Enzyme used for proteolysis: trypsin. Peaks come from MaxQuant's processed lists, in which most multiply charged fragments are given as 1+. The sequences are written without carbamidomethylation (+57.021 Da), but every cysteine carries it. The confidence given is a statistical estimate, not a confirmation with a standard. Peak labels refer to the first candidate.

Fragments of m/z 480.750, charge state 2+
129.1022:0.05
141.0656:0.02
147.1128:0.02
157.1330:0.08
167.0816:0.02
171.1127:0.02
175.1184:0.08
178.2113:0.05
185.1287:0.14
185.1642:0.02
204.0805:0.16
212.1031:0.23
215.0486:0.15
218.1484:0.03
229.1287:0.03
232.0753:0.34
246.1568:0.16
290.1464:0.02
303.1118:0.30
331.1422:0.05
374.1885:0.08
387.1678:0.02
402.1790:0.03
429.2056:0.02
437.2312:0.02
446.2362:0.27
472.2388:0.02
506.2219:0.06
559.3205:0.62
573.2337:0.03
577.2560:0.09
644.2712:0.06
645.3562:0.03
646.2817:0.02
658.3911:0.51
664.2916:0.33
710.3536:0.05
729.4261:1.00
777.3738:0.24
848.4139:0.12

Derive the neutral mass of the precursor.
The m/z less the proton mass (1.00728), all multiplied by 2, is 959.485 Da.

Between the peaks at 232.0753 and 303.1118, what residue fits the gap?
A difference of 71.0365 is observed; it matches alanine (A), residue mass 71.0371.

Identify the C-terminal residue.
R = arginine.

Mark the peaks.
  729.4261 y(7)
  559.3205 y(5)
  658.3911 y(6)
  232.0753 b(2)
  303.1118 b(3)
  446.2362 y(4)
  246.1568 y(2)
  204.0805 a(2)
  185.1287 IA internal
  175.1184 y(1)
  157.1330 IA-CO internal
  374.1885 a(4)
  331.1422 CAV internal
  229.1287 y(2)-NH3
  402.1790 b(4)
  429.2056 y(4)-NH3
  472.2388 precursor-NH3++
  171.1127 AV internal

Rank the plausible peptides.
ACAVIAEAR (prob. 0.99)

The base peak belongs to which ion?
Identity of m/z 729.4261: y(7) - the last 7 residues (AVIAEAR), charge 1+.

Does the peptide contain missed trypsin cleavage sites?
Zero missed sites.